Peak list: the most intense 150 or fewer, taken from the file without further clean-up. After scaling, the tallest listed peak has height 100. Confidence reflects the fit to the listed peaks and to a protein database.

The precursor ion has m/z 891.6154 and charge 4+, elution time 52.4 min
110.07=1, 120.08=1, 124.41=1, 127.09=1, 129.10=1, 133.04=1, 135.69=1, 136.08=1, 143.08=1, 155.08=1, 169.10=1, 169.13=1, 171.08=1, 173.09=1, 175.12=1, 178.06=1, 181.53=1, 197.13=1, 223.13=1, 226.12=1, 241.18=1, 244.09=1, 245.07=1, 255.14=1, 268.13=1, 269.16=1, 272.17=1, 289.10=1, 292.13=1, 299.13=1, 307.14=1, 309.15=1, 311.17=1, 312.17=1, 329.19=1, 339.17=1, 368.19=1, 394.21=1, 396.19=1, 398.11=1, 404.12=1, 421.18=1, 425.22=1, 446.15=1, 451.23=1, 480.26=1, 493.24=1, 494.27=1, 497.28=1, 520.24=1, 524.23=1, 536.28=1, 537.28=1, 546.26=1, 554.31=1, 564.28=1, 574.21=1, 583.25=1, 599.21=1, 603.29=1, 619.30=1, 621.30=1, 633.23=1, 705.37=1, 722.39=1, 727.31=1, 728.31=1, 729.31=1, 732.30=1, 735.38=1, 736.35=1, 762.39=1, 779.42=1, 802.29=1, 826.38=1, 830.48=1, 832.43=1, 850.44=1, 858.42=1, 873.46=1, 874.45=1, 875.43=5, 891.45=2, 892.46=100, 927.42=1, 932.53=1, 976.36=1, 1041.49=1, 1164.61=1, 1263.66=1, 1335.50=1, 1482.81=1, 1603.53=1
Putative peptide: TGAC[Carbamidomethyl]QDVDEC[Carbamidomethyl]QAIPGMC[Carbamidomethyl]QGGNC[Carbamidomethyl]INTVGSFEC[Carbamidomethyl]K - very likely, 90%
PTMs: carbamidomethylation on C4, carbamidomethylation on C10, carbamidomethylation on C17, carbamidomethylation on C22 and carbamidomethylation on C31
Formula: C140H223N43O54S6
Monoisotopic mass: 3562.4350 Da
Mass error: -0.7 ppm
Explained intensity: 5%
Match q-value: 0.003
Taxon: Mus musculus
Residues the ladder does not order: T1-D6, D8-E9, C10-A12, I13-I23, G27-S28, F29-E30, C31-K32
Annotated peaks:
m/z 307.14: y2 +C[Carbamidomethyl]K
m/z 583.25: y4 +FE
m/z 292.13: y4^2
m/z 727.31: y6 +GS
m/z 826.38: y7 +V
m/z 927.42: y8 +T
m/z 1041.49: y9 +N
m/z 633.23: b6
m/z 732.30: b7 +V
m/z 976.36: b9 +DE
m/z 1335.50: b12 +C[Carbamidomethyl]QA
m/z 129.10: y1-H2O
m/z 120.08: immonium F
m/z 133.04: immonium C(cam)
m/z 728.31: y6 iso1

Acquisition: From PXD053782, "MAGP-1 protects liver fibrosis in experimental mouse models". Taxonomy: Mus musculus. Conditions of this sample: material: liver extracellular matrix scaffold; genotype: wild type (Mfap2+/+ littermate); treatment: carbon tetrachloride (CCl4) injection; time: 8 weeks of CCl4; extract: decellularized insoluble matrix, in-solution digest. Digestion protease: trypsin. MS instrument: LTQ Orbitrap Elite | fragmentation: HCD.